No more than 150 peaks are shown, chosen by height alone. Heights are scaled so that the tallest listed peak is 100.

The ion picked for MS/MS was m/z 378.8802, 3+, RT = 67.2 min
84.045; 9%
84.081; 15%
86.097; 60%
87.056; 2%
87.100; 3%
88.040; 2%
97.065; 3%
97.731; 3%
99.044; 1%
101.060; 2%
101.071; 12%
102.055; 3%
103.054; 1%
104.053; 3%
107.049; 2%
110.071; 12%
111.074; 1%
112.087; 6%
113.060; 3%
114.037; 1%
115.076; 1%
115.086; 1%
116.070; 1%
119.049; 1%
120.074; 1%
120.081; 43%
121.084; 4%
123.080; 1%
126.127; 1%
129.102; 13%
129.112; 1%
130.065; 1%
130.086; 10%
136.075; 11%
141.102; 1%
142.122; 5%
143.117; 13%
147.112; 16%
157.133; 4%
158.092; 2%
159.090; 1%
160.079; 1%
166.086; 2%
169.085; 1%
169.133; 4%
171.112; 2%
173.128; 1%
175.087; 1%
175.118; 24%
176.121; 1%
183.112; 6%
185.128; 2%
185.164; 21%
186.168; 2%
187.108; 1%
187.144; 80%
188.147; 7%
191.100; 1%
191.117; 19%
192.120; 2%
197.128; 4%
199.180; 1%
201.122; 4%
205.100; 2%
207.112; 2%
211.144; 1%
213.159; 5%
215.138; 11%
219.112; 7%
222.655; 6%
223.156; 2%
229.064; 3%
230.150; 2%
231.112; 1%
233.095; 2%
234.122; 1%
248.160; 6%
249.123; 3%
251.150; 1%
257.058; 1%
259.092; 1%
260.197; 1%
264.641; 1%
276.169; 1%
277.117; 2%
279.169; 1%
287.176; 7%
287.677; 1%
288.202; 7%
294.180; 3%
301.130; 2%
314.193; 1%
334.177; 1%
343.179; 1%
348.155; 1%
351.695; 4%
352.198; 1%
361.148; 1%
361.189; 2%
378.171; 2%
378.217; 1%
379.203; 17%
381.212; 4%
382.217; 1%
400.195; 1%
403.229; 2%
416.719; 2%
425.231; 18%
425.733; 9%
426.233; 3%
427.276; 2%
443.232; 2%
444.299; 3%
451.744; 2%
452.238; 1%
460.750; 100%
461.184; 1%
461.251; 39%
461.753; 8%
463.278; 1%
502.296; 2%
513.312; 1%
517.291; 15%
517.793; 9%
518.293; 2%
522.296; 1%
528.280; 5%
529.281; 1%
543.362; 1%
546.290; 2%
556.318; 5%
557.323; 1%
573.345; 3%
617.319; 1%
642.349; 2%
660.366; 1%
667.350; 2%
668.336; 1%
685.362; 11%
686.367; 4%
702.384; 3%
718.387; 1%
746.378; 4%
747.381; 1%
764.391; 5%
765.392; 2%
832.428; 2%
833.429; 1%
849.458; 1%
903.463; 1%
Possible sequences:
- TLAFEELRR, probability 99%
Formula: C50H83N15O15; Calculated monoisotopic mass: 1133.6193 Da; Intensity explained: 66%; Bond coverage: 7 of 8; Organism: Mus musculus; Observed mass: 1133.619 Da; Order not fixed by the main ion series: L7-R8
Peak assignments: 84.045 immonium E-H2O, 86.097 immonium L/I, 87.100 immonium L/I iso1, 102.055 immonium E, 112.087 immonium R-NH3, 120.081 immonium F, 121.084 immonium F iso1, 129.112 immonium R, 157.133 internal LA-CO, 158.092 y1-NH3, 175.118 y1, 176.121 y1 iso1, 185.128 internal LA, 187.144 a2, 188.147 a2 iso1, 191.117 internal AF-CO, 192.120 internal AF-CO iso1, 197.128 b2-H2O, 215.138 b2, 219.112 internal AF, 222.655 y3²⁺, 223.156 y3²⁺ iso1, 249.123 internal FE-CO, 259.092 internal EE, 277.117 internal FE, 287.176 y4²⁺, 287.677 y4²⁺ iso1, 314.193 y2-NH3, 348.155 internal AFE, 351.695 y5²⁺, 352.198 y5²⁺ iso1, 416.719 y6-NH3²⁺, 425.231 y6²⁺, 425.733 y6²⁺ iso1, 426.233 y6²⁺ iso2, 427.276 y3-NH3, 444.299 y3, 451.744 y7-H2O²⁺, 452.238 y7-NH3²⁺, 460.750 y7²⁺, 461.251 y7²⁺ iso1, 461.753 y7²⁺ iso2, 517.291 y8²⁺, 517.793 y8²⁺ iso1, 518.293 y8²⁺ iso2, 556.318 y4-NH3, 557.323 y4-NH3 iso1, 573.345 y4, 685.362 y5-NH3, 686.367 y5-NH3 iso1, 702.384 y5, 832.428 y6-NH3, 833.429 y6-NH3 iso1, 849.458 y6, 903.463 y7-NH3

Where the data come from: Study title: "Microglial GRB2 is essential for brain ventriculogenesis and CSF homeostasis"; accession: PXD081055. Organism: Mus musculus. The sample: material: whole brain; genotype: wild type (Grb2 fl/fl control). The peptides result from digestion with trypsin. Spectra were acquired by HCD fragmentation; the instrument was Q Exactive Plus.